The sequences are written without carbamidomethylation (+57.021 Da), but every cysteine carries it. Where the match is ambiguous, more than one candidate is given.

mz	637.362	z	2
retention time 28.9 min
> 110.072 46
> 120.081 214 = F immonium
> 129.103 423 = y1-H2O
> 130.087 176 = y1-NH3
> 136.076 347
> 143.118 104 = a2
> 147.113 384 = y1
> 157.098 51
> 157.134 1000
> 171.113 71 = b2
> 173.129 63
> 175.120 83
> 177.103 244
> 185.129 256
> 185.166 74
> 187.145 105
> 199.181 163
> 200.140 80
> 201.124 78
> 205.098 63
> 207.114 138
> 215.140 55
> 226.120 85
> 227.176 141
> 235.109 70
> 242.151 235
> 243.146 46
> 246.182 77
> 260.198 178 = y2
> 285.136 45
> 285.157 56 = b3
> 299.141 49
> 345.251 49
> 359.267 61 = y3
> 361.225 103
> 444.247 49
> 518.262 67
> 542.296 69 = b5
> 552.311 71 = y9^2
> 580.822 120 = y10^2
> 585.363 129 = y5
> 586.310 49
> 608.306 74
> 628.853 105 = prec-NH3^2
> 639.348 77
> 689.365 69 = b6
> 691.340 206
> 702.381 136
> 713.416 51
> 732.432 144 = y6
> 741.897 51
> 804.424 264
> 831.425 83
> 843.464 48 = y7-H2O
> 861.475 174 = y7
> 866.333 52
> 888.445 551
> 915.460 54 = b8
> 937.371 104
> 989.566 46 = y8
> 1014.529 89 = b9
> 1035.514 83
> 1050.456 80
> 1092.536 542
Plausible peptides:
* LGNKEFPEVLK | almost certain, 99%
Mods: none; Explained intensity: 31%; Bond coverage: 9 of 10; Stretches of unproven order: P7-E8

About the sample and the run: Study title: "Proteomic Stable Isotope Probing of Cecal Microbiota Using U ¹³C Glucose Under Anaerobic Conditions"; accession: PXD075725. The sample: organism: mouse cecal microbiota; treatment: 100% U-13C glucose labelling; medium: deoxygenated M9 medium with 0.3 g/L sodium thioglycolate; setting: anaerobic incubation. Proteolysis was carried out with trypsin. Fragmentation was carried out by HCD, with Orbitrap Fusion Lumos as the instrument.